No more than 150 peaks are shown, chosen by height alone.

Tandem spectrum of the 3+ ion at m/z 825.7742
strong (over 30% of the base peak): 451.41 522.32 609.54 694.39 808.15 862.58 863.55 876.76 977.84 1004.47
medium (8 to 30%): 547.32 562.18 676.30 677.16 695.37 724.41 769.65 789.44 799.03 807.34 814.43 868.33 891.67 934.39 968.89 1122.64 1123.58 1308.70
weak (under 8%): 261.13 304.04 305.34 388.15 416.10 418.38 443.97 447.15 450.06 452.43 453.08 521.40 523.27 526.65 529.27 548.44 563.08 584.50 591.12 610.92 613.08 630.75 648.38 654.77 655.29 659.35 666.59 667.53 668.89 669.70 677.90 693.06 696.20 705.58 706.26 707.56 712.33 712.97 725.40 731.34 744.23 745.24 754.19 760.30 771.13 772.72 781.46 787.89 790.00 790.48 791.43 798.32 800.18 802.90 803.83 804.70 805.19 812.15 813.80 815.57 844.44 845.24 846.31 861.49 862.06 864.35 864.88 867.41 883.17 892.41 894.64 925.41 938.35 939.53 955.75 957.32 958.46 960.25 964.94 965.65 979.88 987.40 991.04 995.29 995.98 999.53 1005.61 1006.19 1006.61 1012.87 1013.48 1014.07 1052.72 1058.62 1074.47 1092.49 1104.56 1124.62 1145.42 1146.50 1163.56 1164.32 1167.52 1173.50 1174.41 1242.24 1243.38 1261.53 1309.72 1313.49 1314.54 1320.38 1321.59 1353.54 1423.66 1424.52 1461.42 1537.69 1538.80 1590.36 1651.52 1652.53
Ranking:
- [+304.2071]-LEFPAPYWDNITDSAK[+304.2071]	confident, 99%
Mods: a TMTpro tag on the N-terminus and a TMTpro tag on K16 | Precursor error: +1.2 ppm | Explained intensity: 67% | Bonds covered: 12 of 15 | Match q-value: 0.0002 | Protein: Serine/threonine-protein kinase DCLK2 (Dclk2, Q6PGN3) | Location: 609-624 | Observed mass: 2474.301 Da | Residues the ladder does not order: P4-A5, P6-Y7, I11-T12
Fragment matches: b15-H2O^2+ = 1004.47, b14^2+ = 977.84, y1 = 451.41, b5 = 862.58, y3 = 609.54, b5 isotope = 863.55, b12^2+ = 876.76, b3 = 694.39, y2 = 522.32, b7 = 1122.64, y11^2+ = 807.34, b7 isotope = 1123.58, y4 = 724.41, b14-H2O^2+ or b14-NH3^2+ = 968.89, b13^2+ = 934.39, b2 = 547.32, b3 isotope = 695.37, y13^2+ = 891.67, b10^2+ = 769.65, b8 = 1308.70, y2 isotope = 523.27, y1 isotope = 452.43, b2 isotope = 548.44, y4 isotope = 725.40, b8 isotope = 1309.72, b1 = 418.38, y14^2+ = 964.94, b9 = 1423.66, b10 = 1537.69, b9 isotope = 1424.52, b9^2+ = 712.33, b10 isotope = 1538.80

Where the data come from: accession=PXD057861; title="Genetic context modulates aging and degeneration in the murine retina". The sample derives from Mus musculus. Sample conditions: material: retina; mixed conditions: nine mouse strains at 4, 12 and 18 months, both sexes, plus pooled carrier channel. The proteins were cleaved with trypsin. Instrument used: Orbitrap Eclipse. Fragmentation used: CID. Fragment masses are of low resolution, good to about 0.5 m/z.